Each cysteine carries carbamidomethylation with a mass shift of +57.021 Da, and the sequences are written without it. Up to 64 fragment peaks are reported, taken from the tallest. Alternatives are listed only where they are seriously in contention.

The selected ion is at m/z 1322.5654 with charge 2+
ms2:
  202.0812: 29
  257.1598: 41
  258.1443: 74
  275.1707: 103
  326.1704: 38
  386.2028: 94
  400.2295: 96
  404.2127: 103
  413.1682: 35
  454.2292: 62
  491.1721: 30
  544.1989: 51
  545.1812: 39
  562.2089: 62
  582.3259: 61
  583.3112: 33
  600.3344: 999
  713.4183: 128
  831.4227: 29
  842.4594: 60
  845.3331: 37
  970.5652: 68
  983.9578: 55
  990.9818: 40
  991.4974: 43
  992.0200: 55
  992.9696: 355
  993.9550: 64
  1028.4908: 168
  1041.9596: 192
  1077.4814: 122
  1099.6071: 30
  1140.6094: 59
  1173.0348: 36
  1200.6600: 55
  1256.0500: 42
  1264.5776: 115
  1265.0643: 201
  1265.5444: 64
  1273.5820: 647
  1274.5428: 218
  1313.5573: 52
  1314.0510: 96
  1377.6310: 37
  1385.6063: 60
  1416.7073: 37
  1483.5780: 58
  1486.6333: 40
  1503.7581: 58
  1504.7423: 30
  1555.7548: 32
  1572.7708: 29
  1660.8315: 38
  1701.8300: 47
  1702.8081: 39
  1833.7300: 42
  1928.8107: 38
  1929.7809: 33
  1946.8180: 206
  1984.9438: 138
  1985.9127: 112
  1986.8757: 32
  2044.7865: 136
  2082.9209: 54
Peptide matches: {"SNSSDAPGEES(ph)SSETEKEIPVEQK": "90%", "SNSSDAPGEESS(ph)SETEKEIPVEQK": "5%"}
The site of the modification is ambiguous.
Monoisotopic mass: 2643.1073 Da
Matched intensity: 76%
Bond coverage: 15 of 23
From protein: Nucleolar RNA helicase 2 (Ddx21, Q9JIK5)
Organism: Mus musculus
Neutral mass: 2643.116 Da
Order not fixed by the main ion series: S1-N2, S3-D5, P7-G8, E10-S11, S13-E14, P20-V21, Q23-K24
Peaks accounted for (first sequence): 202.08 b2, 257.16 y2-H2O, 258.14 y2-NH3, 275.17 y2, 326.17 int. PVE, 386.20 y3-H2O, 404.21 y3, 413.17 int. PGEE, 454.23 int. PVEQ, 491.17 b5, 544.20 b6-H2O, 545.18 b6-NH3, 562.21 b6, 582.33 y5-H2O, 583.31 y5-NH3, 600.33 y5, 713.42 y6, 842.46 y7, 845.33 b9, 970.57 y8, 992.97 y18-H3PO4^2+, 1028.49 y19-H3PO4^2+, 1041.96 y18^2+, 1077.48 y19^2+, 1099.61 y9, 1173.03 y22-H3PO4^2+, 1200.66 y10, 1273.58 p-H3PO4^2+, 1313.56 p-H2O^2+, 1314.05 p-NH3^2+, 1416.71 y12, 1503.76 y13, 1504.74 y13 isotope, 1572.77 y14-H3PO4, 1701.83 y15-H3PO4, 1702.81 y15-H3PO4 isotope, 1833.73 b18-H3PO4, 1928.81 y16, 1946.82 b19-H3PO4, 1984.94 y18-H3PO4, 2044.79 b19, 2082.92 y18

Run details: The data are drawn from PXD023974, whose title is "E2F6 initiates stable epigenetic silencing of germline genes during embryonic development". Species sampled: Mus musculus. Instrument: Q Exactive Plus.